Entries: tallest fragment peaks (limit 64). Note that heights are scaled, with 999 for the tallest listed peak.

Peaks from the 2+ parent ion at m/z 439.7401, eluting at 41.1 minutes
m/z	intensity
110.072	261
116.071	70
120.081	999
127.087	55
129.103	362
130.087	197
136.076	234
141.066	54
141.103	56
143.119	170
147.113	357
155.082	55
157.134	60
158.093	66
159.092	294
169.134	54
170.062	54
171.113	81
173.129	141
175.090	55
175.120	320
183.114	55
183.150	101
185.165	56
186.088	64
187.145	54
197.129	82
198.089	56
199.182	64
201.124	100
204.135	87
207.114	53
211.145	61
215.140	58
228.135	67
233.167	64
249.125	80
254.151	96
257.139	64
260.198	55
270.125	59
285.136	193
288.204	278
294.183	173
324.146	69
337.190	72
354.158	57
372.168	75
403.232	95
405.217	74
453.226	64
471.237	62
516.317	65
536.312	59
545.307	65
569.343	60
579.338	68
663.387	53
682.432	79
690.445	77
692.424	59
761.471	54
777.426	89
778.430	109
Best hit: QSFLDLR [75%]; alternatively TNFVEIR [20%]
More than one sequence is compatible with the scan.
Fragment assignments for the leading candidate:
mz,ion
120.081,immonium F
158.093,y1-NH3
175.120,y1
198.089,b2-H2O
288.204,y2
403.232,y3
516.317,y4
663.387,y5

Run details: The peptides come from proteins digested with trypsin. How were the ions fragmented? By HCD.